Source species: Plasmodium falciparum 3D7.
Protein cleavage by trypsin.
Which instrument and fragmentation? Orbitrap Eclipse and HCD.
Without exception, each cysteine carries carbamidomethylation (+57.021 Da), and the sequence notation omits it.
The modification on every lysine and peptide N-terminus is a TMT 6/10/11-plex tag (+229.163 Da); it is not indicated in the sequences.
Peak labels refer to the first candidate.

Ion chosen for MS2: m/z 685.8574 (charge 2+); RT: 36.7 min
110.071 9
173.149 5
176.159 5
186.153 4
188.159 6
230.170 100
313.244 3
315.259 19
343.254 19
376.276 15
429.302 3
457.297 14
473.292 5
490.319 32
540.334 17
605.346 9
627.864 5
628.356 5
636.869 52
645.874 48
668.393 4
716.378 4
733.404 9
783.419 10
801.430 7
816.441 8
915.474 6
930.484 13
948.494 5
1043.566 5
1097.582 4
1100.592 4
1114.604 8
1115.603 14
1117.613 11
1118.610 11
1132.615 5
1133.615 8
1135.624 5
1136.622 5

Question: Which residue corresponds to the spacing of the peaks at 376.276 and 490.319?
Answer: They sit 114.043 apart, and that matches asparagine (N) (residue mass 114.043).

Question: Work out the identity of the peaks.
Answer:
376.276 → y1+ +K
490.319 → y2+ +N
605.346 → y3+ +D
733.404 → y4+ +Q
343.254 → b1+ +I
457.297 → b2+ +N
473.292 → y2-NH3+
716.378 → y4-NH3+
816.441 → y5-H3PO4+
930.484 → y6-H3PO4+
540.334 → b3-H3PO4+
668.393 → b4-H3PO4+
783.419 → b5-H3PO4+
315.259 → a1+
429.302 → a2+
636.869 → precursor-H3PO4++
230.170 → cleaved tag

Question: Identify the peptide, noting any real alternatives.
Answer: INT(ph)QDNK [99%]

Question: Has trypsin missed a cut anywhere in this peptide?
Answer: The peptide contains none.

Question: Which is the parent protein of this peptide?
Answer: Polyadenylate-binding protein-interacting protein 1, putative (PF3D7_1107300, Q8IIS9), residues 1456 to 1462.

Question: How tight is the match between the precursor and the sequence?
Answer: The error is -0.4 ppm, given a calculated m/z of 685.8577.

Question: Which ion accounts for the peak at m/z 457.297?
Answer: m/z 457.297 represents b2+, namely the first 2 residues (IN), charge 1+.